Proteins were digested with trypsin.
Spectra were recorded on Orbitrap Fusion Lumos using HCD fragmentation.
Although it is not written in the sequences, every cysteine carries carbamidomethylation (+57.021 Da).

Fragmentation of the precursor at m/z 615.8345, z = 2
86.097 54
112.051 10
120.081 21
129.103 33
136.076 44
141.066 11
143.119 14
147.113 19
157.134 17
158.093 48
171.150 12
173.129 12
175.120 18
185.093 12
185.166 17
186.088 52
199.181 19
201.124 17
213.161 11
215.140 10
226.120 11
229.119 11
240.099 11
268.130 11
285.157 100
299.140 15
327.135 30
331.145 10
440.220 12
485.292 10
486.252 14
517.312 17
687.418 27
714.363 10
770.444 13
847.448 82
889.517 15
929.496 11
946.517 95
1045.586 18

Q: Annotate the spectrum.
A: 285.157: b3, 946.517: y8, 847.448: y7, 86.097: immonium L/I, 186.088: b2, 158.093: a2, 687.418: y6, 175.120: y1, 1045.586: y9, 517.312: y4, 929.496: y8-NH3, 268.130: b3-NH3, 714.363: b7, 331.145: internal-VCA, 215.140: internal-LT

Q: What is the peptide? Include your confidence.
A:
- NAVVCAVQLTR 0.99

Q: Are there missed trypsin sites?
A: None present.

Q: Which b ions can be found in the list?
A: b2, b3 and b7.